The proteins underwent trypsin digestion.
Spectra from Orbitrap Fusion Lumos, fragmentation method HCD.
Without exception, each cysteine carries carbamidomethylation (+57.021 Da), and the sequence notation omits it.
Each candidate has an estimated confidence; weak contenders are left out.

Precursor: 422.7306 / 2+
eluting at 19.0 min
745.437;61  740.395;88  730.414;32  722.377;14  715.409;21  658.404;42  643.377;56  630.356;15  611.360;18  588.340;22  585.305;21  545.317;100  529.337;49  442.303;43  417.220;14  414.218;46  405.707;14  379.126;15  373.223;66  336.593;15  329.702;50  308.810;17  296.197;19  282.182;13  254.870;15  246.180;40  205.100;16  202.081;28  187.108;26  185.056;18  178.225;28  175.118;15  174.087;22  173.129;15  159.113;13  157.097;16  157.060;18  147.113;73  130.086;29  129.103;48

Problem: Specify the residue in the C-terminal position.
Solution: Lysine, written K.

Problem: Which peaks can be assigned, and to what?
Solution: 147.113 -> y1 +K, 246.180 -> y2 +V, 442.303 -> y4 +PV, 529.337 -> y5 +S, 643.377 -> y6 +N, 730.414 -> y7 +S, 202.081 -> b2 +NS, 129.103 -> y1-H2O, 130.086 -> y1-NH3, 185.056 -> b2-NH3, 174.087 -> a2, 414.218 -> p-NH3++, 296.197 -> internal PVV

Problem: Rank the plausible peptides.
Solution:
1) NSNSPVVK, probability 99%

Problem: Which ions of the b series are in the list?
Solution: b2.

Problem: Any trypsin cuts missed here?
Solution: No, none.

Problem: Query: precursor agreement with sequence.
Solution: Since the calculated m/z is 422.7298, the error works out to +1.9 ppm.